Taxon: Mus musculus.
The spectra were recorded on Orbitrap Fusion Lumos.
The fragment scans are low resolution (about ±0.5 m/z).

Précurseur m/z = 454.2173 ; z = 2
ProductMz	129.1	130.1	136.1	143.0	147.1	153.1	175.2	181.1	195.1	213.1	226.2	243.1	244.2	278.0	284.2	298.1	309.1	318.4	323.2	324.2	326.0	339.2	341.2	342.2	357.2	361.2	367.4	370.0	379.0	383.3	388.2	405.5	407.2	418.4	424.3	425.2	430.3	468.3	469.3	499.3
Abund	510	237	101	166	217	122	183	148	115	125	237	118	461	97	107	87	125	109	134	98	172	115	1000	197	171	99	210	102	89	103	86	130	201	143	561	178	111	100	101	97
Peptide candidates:
* AAPDT(ph)KPK (prob. 65%)
* T(ph)QEKPPK (prob. 15%)
Neutral mass: 906.420 Da
Identified fragments, assuming the first: 129.1 (y1-H2O) | 143.0 (b2) | 147.1 (y1) | 226.2 (y2-H2O) | 244.2 (y2) | 405.5 (p-H3PO4++)